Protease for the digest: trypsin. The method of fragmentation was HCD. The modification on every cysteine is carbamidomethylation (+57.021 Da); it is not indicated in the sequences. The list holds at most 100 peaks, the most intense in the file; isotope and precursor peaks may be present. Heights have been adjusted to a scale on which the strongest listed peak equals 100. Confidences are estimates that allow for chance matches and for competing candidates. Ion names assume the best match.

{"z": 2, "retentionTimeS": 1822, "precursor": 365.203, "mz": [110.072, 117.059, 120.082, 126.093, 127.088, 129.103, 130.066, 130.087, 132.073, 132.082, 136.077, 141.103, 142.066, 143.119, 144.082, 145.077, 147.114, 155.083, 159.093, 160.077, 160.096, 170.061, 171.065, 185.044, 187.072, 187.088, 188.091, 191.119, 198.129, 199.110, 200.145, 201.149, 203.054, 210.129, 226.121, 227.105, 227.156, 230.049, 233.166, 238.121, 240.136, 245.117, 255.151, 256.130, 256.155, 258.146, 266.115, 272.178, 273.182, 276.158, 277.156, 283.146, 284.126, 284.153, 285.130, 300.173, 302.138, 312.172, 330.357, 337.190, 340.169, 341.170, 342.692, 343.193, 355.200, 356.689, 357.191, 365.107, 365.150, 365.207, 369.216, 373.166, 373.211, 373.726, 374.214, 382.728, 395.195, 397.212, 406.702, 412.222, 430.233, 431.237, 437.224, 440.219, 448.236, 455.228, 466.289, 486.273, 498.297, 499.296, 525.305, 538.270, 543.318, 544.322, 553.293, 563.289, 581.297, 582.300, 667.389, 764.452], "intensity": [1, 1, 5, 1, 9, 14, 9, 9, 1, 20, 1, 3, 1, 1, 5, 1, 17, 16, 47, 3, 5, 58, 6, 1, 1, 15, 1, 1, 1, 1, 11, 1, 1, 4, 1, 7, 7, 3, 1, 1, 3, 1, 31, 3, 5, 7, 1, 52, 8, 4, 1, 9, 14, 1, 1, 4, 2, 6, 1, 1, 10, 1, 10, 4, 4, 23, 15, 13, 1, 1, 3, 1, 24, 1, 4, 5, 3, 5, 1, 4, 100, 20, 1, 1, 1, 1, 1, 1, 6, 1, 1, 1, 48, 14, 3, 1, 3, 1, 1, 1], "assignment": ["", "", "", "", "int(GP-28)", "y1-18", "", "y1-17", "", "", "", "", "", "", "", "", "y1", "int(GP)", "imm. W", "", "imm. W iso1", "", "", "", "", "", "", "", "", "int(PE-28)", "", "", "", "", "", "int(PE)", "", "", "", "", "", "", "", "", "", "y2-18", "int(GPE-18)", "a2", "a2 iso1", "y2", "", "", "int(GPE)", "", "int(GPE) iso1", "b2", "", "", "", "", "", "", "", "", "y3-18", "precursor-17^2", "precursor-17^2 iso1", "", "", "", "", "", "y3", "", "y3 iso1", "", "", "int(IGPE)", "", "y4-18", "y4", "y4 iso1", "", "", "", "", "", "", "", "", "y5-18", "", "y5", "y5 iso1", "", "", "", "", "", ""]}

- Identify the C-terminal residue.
  Lysine, i.e. K.

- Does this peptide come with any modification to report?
  Negative.

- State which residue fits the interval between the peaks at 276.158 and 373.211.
  Peak-to-peak difference 97.053; matches proline (P), residue mass 97.053.

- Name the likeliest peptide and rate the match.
  - WIGPEK (prob. 99%)

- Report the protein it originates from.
  Mitochondrial enolase superfamily member 1 (ENOSF1, Q7L5Y1), residues 103 to 108.